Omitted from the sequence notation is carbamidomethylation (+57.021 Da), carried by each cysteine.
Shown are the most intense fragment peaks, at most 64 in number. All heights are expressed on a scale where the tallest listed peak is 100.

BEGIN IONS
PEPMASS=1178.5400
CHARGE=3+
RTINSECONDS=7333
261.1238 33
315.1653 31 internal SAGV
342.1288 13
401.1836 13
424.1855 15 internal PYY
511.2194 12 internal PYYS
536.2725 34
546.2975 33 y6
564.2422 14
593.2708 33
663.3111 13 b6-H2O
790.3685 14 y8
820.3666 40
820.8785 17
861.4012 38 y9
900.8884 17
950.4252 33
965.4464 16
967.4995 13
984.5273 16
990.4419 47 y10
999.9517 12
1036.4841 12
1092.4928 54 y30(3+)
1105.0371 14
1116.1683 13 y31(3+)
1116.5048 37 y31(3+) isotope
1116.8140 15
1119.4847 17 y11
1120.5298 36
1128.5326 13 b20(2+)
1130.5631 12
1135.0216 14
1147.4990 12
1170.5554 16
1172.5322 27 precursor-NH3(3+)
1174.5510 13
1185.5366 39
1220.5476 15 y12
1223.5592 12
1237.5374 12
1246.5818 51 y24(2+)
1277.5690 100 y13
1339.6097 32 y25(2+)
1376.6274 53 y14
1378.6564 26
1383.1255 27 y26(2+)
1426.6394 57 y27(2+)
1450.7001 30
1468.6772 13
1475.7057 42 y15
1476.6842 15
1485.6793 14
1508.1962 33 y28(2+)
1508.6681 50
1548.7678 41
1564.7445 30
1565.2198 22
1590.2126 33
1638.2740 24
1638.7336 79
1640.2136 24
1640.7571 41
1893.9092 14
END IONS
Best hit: VSAPYYSSWGTLEYHNAMVVGTEEAEDGSAGVR picked at isotope +1 (fairly confident, 90%)
Chemical formula: C154H226N40O54S
Monoisotopic mass: 3531.5889 Da
Matched intensity: 44%
Backbone bonds with an ion: 16 of 32
Protein: Zinc finger CCCH-type with G patch domain-containing protein (ZGPAT, Q8N5A5)
Species: Homo sapiens
Precursor neutral mass: 3532.598 Da (M+1 peak)

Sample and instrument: The sample originates from Homo sapiens. Sample conditions: material: glioblastoma cell line cells. Fragmentation = HCD.